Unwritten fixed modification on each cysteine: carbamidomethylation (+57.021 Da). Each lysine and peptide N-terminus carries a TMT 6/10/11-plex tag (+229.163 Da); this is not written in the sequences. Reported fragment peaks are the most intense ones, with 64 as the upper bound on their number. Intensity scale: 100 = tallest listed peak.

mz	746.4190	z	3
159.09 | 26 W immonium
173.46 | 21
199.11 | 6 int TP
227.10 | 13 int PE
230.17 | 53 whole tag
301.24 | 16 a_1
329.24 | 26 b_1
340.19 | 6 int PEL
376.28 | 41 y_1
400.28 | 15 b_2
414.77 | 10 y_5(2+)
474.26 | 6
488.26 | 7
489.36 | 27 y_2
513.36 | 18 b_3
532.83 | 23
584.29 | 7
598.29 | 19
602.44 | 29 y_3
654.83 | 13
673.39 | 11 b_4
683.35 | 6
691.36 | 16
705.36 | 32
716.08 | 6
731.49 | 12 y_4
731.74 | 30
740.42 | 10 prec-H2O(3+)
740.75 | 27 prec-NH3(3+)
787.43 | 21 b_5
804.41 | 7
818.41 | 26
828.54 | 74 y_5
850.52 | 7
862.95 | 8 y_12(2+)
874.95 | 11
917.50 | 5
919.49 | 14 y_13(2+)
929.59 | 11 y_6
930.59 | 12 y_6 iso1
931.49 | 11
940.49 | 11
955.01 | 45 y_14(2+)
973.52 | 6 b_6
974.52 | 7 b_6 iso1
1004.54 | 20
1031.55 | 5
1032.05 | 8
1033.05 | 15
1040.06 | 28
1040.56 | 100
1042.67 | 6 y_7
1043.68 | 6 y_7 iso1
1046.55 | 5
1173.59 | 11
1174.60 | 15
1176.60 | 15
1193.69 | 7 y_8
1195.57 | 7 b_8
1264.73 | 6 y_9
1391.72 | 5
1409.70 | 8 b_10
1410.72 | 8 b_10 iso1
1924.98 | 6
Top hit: VALCNWAELTPELLK and a sodium ion in place of a proton (+21.982 Da), position not fixed by the fragments
Estimated confidence: fairly confident, 90%

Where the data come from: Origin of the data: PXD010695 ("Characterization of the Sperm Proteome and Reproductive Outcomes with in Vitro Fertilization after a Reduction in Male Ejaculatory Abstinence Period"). The origin of the sample is Homo sapiens. Conditions of this sample: material: sperm from semen; clinical group: normal. Protein digestion was performed with trypsin. Which instrument and fragmentation? Orbitrap Fusion and HCD.